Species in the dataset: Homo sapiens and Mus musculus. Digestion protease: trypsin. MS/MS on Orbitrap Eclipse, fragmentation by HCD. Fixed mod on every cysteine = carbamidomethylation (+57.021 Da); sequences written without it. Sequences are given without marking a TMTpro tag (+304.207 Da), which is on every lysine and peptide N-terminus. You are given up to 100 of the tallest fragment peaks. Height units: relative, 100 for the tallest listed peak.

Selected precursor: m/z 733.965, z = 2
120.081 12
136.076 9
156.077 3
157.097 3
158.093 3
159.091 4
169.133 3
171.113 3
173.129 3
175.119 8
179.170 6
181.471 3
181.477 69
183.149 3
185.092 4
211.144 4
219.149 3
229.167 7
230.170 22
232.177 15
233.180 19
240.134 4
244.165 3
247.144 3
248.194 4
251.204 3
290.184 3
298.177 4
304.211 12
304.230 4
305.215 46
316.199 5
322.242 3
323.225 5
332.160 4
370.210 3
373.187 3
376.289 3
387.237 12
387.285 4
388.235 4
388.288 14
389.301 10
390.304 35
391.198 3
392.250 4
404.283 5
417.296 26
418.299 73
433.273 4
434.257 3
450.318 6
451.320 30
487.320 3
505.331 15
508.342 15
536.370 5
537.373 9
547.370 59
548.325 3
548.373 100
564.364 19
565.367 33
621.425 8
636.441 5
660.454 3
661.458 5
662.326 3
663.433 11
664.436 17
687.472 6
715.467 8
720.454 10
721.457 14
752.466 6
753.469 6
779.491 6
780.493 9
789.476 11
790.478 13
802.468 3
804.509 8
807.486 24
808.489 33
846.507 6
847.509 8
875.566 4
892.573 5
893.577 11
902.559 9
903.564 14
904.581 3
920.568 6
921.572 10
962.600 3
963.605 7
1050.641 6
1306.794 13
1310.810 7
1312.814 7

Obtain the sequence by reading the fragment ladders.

The precursor at m/z 733.965 with charge 2+ has a neutral mass of 1465.915 Da.

y fragments, read from the C-terminus, starting with one water and one proton (19.018):
y1 451.320: +432.302 = K(+304.21)
y2 508.342: +57.022 = G
y3 621.425: +113.083 = L/I
y4 752.466: +131.041 = M
y6 962.600: +210.134 = a gap (could be L/I + P, in either order)
From the final y ion to the full peptide (MH+): 504.32 = a gap (could be L/I + S, or T + V, after taking off the terminal +304.21, in either order)

Starting from a proton (1.007), the b series reads from the N-terminus:
b1 418.299: +417.292 = L/I with the terminal +304.21
b2 505.331: +87.032 = S
b4 715.467: +210.136 = a gap (could be L/I + P, in either order)
b5 846.507: +131.040 = M
MH+ minus water minus the last b ion: 602.41 = a gap, not read here

The steps fix LS[gap 210.136]MLGK, where a mass stands for residues that they leave open. Leu and Ile weigh the same, so both are written L.

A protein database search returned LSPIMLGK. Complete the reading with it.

- PI: calculated 210.137, observed 210.136
Whole peptide: calculated 1465.919 Da, measured 1465.915.

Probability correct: 99%
Labelled peaks: 451.320 (y1+ +K) | 508.342 (y2+ +G) | 621.425 (y3+ +L) | 752.466 (y4+ +M) | 962.600 (y6+ +PI) | 418.299 (b1+ +L) | 505.331 (b2+ +S) | 715.467 (b4+ +PI) | 846.507 (b5+ +M) | 487.320 (b2-H2O+) | 390.304 (a1+) | 687.472 (a4+) | 305.215 (tag ion)